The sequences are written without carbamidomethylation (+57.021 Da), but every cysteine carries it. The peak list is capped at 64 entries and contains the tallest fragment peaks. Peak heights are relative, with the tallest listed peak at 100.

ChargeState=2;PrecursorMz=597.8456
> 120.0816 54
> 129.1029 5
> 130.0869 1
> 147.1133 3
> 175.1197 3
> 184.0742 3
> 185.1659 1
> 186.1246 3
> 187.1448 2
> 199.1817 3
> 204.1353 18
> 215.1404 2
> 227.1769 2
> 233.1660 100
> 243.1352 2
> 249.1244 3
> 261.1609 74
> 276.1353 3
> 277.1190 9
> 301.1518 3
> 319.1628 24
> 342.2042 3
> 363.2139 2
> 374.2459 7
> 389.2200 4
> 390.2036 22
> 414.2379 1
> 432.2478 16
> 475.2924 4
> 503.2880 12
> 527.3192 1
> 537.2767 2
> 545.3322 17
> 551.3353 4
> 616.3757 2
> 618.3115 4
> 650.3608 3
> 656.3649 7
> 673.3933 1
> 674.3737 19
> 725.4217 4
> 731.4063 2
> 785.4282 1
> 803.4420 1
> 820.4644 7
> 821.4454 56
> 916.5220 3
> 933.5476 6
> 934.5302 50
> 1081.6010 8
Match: LFIFQ[Deamidated]LIDGK
Posterior probability: 0.99
Modifications: deamidation on Q5
Monoisotopic mass: 1193.6696 Da
Intensity explained: 91%
Cleavages seen: 9 of 9
Species: Homo sapiens
Measured neutral mass: 1193.677 Da
Peak assignments:
ion	m/z
a2	233.17
b2	261.16
y7	821.45
F immonium	120.08
y8	934.53
y3	319.16
internal IFQ[Deamidated]	390.20
y6	674.37
y2	204.14
y5	545.33
y4	432.25
internal IFQ[Deamidated]L	503.29
internal FQ[Deamidated]	277.12
y9	1081.60
b3	374.25
y6-H2O	656.36
y1-H2O	129.10
internal LI-CO	199.18
y3-H2O	301.15
y8-H2O	916.52
y1	147.11
b5	650.36
internal LID	342.20
y2-H2O	186.12
internal FQ[Deamidated]-CO	249.12
internal FIFQ[Deamidated]	537.28
internal Q[Deamidated]L	243.14
internal LI	227.18
internal Q[Deamidated]L-CO	215.14
y5-H2O	527.32
y4-H2O	414.24
y7-H2O	803.44
y1-NH3	130.09

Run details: Taxon: Homo sapiens. The protein sample was treated with trypsin for digestion. The fragmentation method was HCD.